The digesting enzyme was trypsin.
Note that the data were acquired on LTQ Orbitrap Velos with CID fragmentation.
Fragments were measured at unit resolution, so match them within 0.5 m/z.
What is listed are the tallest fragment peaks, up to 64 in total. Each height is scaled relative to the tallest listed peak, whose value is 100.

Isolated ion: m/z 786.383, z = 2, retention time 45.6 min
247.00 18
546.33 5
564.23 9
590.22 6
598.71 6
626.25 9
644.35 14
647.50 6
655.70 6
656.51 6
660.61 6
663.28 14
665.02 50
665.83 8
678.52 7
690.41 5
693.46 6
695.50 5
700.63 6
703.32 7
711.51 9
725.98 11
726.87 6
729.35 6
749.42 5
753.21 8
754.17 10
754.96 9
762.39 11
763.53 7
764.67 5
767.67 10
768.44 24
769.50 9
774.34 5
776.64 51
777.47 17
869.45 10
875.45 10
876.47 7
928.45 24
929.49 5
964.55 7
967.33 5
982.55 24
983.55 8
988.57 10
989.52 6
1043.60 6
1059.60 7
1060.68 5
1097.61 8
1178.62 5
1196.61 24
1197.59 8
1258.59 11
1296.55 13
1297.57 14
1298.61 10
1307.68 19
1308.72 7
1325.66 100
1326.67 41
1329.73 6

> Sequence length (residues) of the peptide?
Residue count: 15.

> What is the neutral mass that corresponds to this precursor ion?
1570.751 Da, from (m/z − 1.00728) × 2.

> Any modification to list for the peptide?
Negative.

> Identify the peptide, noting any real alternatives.
ELASKDPGALDVEPM, 99%

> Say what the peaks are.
{"247.00": "y2", "590.22": "y5", "703.32": "y6", "774.34": "y7", "928.45": "y9", "1043.60": "y10", "1258.59": "y12", "1329.73": "y13", "665.02": "y13++", "644.35": "b6", "869.45": "b9", "982.55": "b10", "1097.61": "b11", "1196.61": "b12", "1325.66": "b13", "626.25": "b6-H2O", "964.55": "b10-H2O", "1178.62": "b12-H2O", "1307.68": "b13-H2O", "929.49": "y9 isotope", "983.55": "b10 isotope", "1197.59": "b12 isotope", "1326.67": "b13 isotope"}

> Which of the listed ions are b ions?
b6, b9, b10, b11, b12 and b13.